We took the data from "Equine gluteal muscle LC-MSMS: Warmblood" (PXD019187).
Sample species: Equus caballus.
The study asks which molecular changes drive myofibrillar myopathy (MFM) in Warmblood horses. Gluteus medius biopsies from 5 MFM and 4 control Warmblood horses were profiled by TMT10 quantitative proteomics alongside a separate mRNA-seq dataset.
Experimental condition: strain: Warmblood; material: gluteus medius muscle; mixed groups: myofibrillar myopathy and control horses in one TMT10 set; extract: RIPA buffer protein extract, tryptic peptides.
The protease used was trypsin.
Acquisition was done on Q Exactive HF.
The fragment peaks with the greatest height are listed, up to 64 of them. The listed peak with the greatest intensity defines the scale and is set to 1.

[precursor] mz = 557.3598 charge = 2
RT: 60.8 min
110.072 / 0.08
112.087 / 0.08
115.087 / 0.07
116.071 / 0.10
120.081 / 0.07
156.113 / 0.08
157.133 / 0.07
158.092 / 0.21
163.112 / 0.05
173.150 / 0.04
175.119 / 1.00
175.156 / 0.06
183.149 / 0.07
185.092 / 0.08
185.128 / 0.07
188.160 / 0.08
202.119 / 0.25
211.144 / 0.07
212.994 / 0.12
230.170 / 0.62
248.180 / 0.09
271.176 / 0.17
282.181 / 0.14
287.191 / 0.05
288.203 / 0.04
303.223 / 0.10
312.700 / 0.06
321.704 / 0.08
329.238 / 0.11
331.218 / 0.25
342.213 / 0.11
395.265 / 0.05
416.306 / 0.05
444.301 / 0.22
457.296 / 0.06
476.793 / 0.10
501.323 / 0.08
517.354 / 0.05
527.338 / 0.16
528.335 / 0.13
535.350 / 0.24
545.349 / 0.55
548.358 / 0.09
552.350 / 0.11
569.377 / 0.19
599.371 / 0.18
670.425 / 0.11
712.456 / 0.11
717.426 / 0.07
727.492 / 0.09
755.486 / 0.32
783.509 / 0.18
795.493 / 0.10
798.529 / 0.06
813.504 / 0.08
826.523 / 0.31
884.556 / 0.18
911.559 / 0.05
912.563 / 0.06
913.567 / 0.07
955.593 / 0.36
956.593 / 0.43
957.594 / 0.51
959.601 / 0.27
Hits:
- [TMT6plex]-TLTPLALR - firm, 99%
PTMs: a TMT 6/10/11-plex tag on the N-terminus | Molecular formula: C48[13C]4H93N12[15N]O13 | Precursor error: -6.3 ppm | Share of listed intensity explained: 55% | Cleavages seen: 6 of 7 | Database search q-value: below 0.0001 | Organism: Equus caballus
Peaks accounted for:
* 175.119 = y1
* 288.203 = y2
* 569.377 = y5
* 670.425 = y6
* 783.509 = y7
* 331.218 = b1
* 444.301 = b2
* 545.349 = b3
* 755.486 = b5
* 826.523 = b6
* 158.092 = y1-NH3
* 271.176 = y2-NH3
* 342.213 = y3-NH3
* 552.350 = y5-NH3
* 527.338 = b3-H2O
* 303.223 = a1
* 416.306 = a2
* 517.354 = a3
* 727.492 = a5
* 798.529 = a6
* 548.358 = p-H2O++
* 157.133 = internal-LA-CO
* 183.149 = internal-PL-CO
* 185.128 = internal-LA
* 211.144 = internal-PL
* 282.181 = internal-PLA
* 395.265 = internal-PLAL
* 112.087 = R-NH3 immonium
* 230.170 = tag ion